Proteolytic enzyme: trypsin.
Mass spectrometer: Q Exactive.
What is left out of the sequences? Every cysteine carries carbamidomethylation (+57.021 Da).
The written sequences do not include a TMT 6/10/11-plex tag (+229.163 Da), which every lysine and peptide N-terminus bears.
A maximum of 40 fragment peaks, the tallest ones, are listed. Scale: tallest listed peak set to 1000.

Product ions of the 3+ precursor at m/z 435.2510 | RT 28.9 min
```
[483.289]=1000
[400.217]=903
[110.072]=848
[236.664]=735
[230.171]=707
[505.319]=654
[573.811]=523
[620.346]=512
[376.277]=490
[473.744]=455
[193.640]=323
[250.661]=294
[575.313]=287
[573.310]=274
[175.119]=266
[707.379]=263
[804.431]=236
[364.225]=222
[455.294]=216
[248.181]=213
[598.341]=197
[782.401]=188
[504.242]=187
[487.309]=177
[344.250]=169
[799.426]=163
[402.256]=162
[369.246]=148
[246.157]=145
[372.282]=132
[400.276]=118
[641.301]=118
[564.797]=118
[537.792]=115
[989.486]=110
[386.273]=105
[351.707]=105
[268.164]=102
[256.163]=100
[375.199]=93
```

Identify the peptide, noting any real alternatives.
{"RNPSDEK": "almost certain, 99%"}

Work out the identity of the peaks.
376.277: y1, 505.319: y2, 620.346: y3, 707.379: y4, 804.431: y5, 386.273: b1, 193.640: b1(2+), 250.661: b2(2+), 799.426: b5, 400.217: b5(2+), 487.309: y2-H2O, 483.289: b2-NH3, 782.401: b5-NH3, 230.171: cleaved tag

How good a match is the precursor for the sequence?
The m/z calculates to 435.2505, so the error is +1.1 ppm.